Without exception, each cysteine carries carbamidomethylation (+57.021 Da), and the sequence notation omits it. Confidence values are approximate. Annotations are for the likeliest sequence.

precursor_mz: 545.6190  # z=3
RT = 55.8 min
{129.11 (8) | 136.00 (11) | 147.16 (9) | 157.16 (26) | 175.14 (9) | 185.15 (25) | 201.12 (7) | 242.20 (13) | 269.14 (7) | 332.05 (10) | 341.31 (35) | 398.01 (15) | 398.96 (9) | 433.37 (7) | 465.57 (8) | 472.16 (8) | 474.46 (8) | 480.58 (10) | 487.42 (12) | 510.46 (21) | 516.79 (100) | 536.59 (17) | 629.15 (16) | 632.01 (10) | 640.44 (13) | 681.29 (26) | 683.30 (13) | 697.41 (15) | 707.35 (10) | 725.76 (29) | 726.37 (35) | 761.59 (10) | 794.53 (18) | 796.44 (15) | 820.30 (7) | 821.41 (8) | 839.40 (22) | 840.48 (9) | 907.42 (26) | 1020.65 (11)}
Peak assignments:
mz,ion
175.14,y1 +R
201.12,y3^2 +PQ
487.42,y4 +S
681.29,y6 +HG
794.53,y7 +L
398.01,y7^2
907.42,y8 +L
1020.65,y9 +L
640.44,y11^2 +CV
697.41,y12^2 +N
465.57,y12^3
726.37,y13^2 +G
516.79,y14^3 +P
185.15,b2 +SP
242.20,b3 +G
157.16,a2 or y1-H2O
341.31,y9^3 or y6^2
Ranked matches:
1. SPGNCVLLLHGSPQR (99%)
Modified residues: only the fixed ones; Calculated monoisotopic mass: 1633.8359 Da; Precursor error: -0.4 ppm; Intensity explained: 59%; Cleavages seen: 11 of 14; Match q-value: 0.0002; Species: Danio rerio; Order not fixed by the main ion series: C5-V6, H10-G11, P13-Q14

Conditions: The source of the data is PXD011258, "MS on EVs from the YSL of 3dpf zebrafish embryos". The analysed material came from Danio rerio. Recorded for this sample: material: extracellular vesicles. Protein cleavage by trypsin. The fragmentation method was HCD, and the measurements were made on LTQ Orbitrap. Fragment tolerance: 0.5 m/z.